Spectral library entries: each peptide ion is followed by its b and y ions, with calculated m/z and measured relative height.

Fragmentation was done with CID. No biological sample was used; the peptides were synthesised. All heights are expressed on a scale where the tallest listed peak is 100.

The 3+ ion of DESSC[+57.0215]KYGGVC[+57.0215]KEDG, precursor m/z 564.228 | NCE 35
245.0768 14 b2
304.6208 3 y5++
332.1089 3 b3
354.1369 2 b6++
382.6658 3 y7++
411.1765 3 y8++
419.1409 1 b4
435.6685 2 b7++
448.2038 3 y4
464.1793 2 b8++
492.6900 3 b9++
542.2242 7 b10++
556.7557 5 y10++
608.2344 15 y5
622.2396 1 b11++
636.7710 11 y11++
680.2870 21 y12++
686.2870 3 b12++
707.3029 3 y6
723.8030 100 y13++
750.8083 6 b13++
764.3243 2 y7
808.3218 4 b14++
821.3458 3 y8
927.3513 1 b8
984.4091 2 y9

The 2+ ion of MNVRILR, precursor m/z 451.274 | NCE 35
175.1190 70 y1
246.0907 35 b2
279.1977 4 y4++
288.2030 20 y2
307.6758 1 b5++
328.7319 23 y5++
345.1591 8 b3
364.2178 2 b6++
385.7534 12 y6++
401.2871 49 y3
501.2602 23 b4
557.3882 7 y4
614.3443 27 b5
656.4566 3 y5
727.4283 100 b6
770.4995 2 y6

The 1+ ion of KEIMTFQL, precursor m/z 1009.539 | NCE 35
371.2289 4 b3
407.2289 2 y3
502.2694 13 b4
508.2766 8 y4
603.3171 21 b5
639.3171 8 y5
750.3855 76 b6
752.4011 8 y6
878.4440 100 b7
881.4437 4 y7

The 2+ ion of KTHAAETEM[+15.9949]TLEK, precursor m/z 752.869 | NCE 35
276.1554 12 y2
367.2088 8 b3
438.2459 8 b4
509.2831 12 b5
558.7531 8 b10++
615.2952 4 b11++
637.3225 8 y5
638.3256 100 b6
679.8165 58 b12++
688.8218 85 y12++
739.3734 4 b7
766.3651 12 y6
867.4128 23 y7
868.4159 19 b8
996.4554 35 y8
1067.4926 54 y9
1116.4990 8 b10
1138.5297 42 y10
1229.5830 15 b11
1275.5885 15 y11
1358.6256 19 b12
1376.6362 4 y12

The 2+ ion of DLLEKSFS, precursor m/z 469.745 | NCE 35
229.1183 56 b2
253.1183 3 y2
340.1503 2 y3
342.2024 27 b3
343.6896 4 b6++
355.6896 17 y6++
417.2238 3 b7++
597.2878 63 y5
599.3399 3 b5
686.3719 5 b6
710.3719 100 y6
833.4404 24 b7